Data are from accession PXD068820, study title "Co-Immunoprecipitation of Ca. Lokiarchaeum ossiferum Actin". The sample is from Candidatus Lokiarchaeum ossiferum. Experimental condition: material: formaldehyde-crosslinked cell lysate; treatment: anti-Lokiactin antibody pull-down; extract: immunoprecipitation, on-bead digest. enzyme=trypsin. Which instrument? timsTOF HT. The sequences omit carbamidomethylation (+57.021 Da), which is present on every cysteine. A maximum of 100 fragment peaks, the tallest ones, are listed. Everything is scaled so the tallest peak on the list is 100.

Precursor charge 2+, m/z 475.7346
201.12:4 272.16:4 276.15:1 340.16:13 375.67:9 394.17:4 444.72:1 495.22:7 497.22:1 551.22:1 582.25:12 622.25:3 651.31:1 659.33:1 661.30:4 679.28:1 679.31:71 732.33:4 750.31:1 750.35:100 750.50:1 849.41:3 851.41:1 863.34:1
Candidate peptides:
1. TVAPSTCSK (99%)
Modifications: only the fixed ones
Formula: C38H67N11O15S
Monoisotopic mass: 949.4539 Da
Mass error: +0.8 ppm
Bonds covered: 6 of 8
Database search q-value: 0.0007
Precursor neutral mass: 949.455 Da
Assigned peaks: 201.12 b2, 272.16 b3, 340.16 y6 2+, 375.67 y7 2+, 394.17 y3, 495.22 y4, 582.25 y5, 661.30 y6-H2O, 679.31 y6, 732.33 y7-H2O, 750.35 y7, 849.41 y8